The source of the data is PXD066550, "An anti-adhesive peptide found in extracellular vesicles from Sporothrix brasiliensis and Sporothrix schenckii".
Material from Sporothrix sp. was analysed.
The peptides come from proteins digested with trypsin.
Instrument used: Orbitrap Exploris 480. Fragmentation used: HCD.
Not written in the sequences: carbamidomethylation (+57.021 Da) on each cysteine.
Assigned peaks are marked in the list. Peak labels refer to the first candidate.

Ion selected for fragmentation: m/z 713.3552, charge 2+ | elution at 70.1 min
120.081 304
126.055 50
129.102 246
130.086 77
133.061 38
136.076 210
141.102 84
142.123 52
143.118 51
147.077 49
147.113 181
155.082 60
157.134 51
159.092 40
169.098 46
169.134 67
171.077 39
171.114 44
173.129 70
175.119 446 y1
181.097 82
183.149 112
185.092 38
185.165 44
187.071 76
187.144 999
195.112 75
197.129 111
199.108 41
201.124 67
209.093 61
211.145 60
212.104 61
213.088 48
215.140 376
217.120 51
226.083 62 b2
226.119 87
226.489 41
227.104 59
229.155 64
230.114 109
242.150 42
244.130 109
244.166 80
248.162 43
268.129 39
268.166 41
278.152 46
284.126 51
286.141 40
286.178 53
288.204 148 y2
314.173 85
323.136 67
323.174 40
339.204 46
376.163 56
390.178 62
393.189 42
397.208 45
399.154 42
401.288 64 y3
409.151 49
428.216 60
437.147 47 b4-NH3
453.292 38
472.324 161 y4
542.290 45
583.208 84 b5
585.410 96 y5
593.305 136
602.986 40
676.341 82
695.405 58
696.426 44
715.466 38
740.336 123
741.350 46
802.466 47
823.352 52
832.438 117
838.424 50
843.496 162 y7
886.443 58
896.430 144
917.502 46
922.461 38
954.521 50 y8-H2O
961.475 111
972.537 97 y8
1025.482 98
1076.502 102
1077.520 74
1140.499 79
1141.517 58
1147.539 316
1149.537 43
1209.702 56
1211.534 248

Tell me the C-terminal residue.
Residue: arginine (R).

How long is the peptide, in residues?
The peptide is 12 residues long.

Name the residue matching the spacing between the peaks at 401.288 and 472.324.
gap=71.036; residue=alanine (A); residue mass=71.037

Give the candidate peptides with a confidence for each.
(pyro)-QNNNEEEIAILR, probability 99%

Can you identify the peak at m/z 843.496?
The annotation at m/z 843.496 is y7, which stands for the last 7 residues (EEIAILR), charge 1+.

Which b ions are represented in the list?
b2 and b5.